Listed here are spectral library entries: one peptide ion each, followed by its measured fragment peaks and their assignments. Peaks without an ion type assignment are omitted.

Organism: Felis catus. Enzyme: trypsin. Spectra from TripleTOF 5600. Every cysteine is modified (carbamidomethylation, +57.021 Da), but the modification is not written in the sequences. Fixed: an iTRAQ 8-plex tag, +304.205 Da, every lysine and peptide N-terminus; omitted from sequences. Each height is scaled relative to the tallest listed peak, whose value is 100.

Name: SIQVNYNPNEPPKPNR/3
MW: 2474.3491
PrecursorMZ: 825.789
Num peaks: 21
136.0746 15 imm Y
212.1045 16 int(NP)
386.2122 16 y3
392.2417 20 b1
477.3334 5 a2
487.3137 9 b2-H2O
505.3245 16 b2
605.3895 6 a3
633.3925 31 b3
732.4436 10 b4
846.5153 11 b5
915.5853 7 y5
1009.5804 6 b6
1012.6127 100 y6
1105.5929 5 b7-H2O
1123.6122 7 b7
1123.6520 6 y7-H2O
1335.7552 5 y9-NH3
1352.7571 21 y9
1466.8035 5 y10
2475.3652 12 parent
Confidence in the match: 0.99